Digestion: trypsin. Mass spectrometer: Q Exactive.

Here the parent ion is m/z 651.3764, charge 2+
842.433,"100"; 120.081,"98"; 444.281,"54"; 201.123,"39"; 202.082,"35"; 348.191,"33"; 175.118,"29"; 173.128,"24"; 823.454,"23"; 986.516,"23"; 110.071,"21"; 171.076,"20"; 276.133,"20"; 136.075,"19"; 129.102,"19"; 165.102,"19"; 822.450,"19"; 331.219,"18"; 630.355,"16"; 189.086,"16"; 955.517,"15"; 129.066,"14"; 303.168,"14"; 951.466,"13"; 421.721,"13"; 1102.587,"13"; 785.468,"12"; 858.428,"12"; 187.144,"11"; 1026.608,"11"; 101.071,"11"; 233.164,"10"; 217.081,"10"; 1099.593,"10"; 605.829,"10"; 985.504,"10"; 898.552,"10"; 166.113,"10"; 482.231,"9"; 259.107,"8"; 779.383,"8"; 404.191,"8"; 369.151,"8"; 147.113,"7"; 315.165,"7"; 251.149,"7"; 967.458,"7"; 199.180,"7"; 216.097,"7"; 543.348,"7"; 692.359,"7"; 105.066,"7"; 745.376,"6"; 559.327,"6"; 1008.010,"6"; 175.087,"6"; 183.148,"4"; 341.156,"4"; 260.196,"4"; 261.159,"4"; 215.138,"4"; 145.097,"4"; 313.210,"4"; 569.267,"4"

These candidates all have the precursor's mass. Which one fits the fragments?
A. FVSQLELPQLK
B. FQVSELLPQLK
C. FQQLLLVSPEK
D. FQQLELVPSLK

The peptide is FQQLELVPSLK (D). The counts of b and y ions that match are 2 for A, 4 for B, 7 for C and 10 for D.

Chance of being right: 0.99
Fragment matches:
147.113	y1
260.196	y2
444.281	y4
543.348	y5
785.468	y7
898.552	y8
1026.608	y9
276.133	b2
404.191	b3
955.517	b8
129.102	y1-18
259.107	b2-17
101.071	imm Q
120.081	imm F